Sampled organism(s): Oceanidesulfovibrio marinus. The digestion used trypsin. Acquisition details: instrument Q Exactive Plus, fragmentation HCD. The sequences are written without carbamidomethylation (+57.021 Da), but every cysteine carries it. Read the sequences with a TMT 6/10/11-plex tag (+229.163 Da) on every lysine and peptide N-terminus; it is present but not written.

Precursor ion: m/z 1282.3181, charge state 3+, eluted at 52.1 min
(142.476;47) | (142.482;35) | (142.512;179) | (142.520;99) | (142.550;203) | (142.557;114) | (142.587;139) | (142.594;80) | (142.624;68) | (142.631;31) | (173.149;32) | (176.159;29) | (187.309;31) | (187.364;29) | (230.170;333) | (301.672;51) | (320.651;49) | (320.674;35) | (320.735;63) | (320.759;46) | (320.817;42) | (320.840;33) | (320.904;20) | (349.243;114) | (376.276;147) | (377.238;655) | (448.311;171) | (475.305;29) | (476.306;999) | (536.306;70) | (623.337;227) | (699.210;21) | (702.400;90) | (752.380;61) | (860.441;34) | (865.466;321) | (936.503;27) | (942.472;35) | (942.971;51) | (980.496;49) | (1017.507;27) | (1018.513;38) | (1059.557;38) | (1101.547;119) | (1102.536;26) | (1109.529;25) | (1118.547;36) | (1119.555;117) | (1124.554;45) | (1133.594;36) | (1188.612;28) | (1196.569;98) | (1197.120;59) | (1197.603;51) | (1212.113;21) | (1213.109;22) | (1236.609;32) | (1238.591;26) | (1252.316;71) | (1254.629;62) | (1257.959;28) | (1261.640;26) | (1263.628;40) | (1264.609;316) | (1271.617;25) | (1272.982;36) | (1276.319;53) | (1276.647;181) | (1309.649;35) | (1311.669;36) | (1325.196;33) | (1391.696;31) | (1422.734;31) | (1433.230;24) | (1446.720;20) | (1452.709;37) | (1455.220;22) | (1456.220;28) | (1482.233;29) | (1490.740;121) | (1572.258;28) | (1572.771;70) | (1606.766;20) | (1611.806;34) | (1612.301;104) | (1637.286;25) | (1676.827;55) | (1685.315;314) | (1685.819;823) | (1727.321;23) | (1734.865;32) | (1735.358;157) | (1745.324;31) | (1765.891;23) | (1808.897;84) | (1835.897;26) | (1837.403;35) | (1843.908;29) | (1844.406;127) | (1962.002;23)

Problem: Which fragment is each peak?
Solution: 376.276 y1, 536.306 y2, 623.337 y3, 752.380 y4, 980.496 y6, 1109.529 y7, 1196.569 y8, 1309.649 y9, 1422.734 y10, 1765.891 y13, 1962.002 y15, 1059.557 y16^2+, 1197.120 y18^2+, 1261.640 y19^2+, 1455.220 y22^2+, 1572.258 y24^2+, 1685.315 y26^2+, 1734.865 y27^2+, 377.238 b1, 476.306 b2, 702.400 b4, 865.466 b5, 936.503 b6, 1452.709 b10, 942.472 b13^2+, 1212.113 b18^2+, 1325.196 b20^2+, 1433.230 b22^2+, 1490.740 b23^2+, 1611.806 b25^2+, 1188.612 y18-NH3^2+, 1446.720 y22-NH3^2+, 1482.233 b23-NH3^2+, 349.243 a1, 448.311 a2, 1276.319 prec-H2O^3+, 1276.647 prec-NH3^3+, 230.170 cleaved tag, 942.971 b13^2+ isotope, 1572.771 y24^2+ isotope, 1612.301 b25^2+ isotope, 1685.819 y26^2+ isotope

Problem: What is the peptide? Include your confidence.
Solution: FVPEYAQCVEQFRPVSQQLLSEDLESCK - 99%

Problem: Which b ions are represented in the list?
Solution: b1, b2, b4, b5, b6, b10, b13, b18, b20, b22, b23 and b25.